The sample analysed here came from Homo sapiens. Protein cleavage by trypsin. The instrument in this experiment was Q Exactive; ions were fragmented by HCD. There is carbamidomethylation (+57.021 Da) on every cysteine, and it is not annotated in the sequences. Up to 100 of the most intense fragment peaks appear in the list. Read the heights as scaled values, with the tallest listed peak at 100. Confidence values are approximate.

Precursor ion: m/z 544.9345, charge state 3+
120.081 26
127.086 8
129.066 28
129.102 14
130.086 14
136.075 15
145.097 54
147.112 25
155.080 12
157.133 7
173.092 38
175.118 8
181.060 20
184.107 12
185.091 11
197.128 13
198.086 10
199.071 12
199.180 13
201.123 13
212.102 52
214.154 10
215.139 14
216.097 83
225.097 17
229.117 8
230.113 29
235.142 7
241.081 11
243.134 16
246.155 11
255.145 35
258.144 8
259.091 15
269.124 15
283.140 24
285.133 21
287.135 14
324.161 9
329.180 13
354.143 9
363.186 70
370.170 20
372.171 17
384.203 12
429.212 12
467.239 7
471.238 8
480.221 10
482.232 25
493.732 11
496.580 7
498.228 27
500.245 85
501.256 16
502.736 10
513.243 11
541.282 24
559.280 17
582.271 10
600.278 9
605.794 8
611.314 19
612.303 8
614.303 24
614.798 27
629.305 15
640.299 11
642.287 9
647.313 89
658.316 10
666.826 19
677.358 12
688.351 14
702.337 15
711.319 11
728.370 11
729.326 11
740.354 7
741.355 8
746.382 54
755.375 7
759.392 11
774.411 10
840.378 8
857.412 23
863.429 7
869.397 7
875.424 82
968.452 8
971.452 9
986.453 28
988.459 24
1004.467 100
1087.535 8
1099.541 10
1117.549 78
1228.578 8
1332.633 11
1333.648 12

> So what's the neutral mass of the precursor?
Subtract 1.00728 from the m/z and multiply the result by 3: 1631.782 Da.

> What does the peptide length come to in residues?
Its length is 15 residues.

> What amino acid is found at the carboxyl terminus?
K (lysine).

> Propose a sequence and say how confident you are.
1. GATASQLEEVFHSEK | secure

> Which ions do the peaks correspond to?
1004.467 y8, 647.313 y5, 500.245 y4, 216.097 internal-SQ, 875.424 y7, 1117.549 y9, 363.186 y3, 746.382 y6, 212.102 b3-H2O, 173.092 y3-H2O++, 230.113 b3, 986.453 y8-H2O, 129.066 b2, 498.228 b6-H2O, 614.798 y10-NH3++, 120.081 imm(F), 482.232 y4-H2O, 147.112 y1, 283.140 b4-H2O, 614.303 y10-H2O++, 857.412 y7-H2O, 285.133 internal-FH, 370.170 b5-H2O, 666.826 y11++, 611.314 b7-H2O, 225.097 internal-HS, 559.280 y9++, 243.134 internal-LE, 629.305 y5-H2O, 702.337 y12++, 269.124 internal-ASQ-H2O, 259.091 internal-EE, 130.086 y1-NH3, 129.102 y1-H2O, 287.135 internal-ASQ, 215.139 internal-LE-CO, 201.123 internal-EV-CO, 329.180 internal-SQL, 384.203 internal-VFH, 429.212 y7-H2O++, 1333.648 y11 13C, 241.081 internal-EE-H2O, 1332.633 y11, 493.732 y8-H2O++, 513.243 internal-EVFH, 728.370 y6-H2O, 658.316 y11-NH3++, 502.736 y8++, 198.086 internal-SQ-H2O, 1099.541 y9-H2O, 354.143 internal-HSE, 324.161 y5++, 612.303 b7-NH3, 1228.578 y10-NH3, 258.144 y2-H2O, 229.117 internal-EV, 869.397 b9-H2O, 740.354 b8-H2O

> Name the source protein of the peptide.
Serpin B13 (SERPINB13, Q9UIV8), residues 47 to 61.

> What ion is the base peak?
m/z 1004.467 is identified as y8, representing the last 8 residues (EEVFHSEK), charge 1+.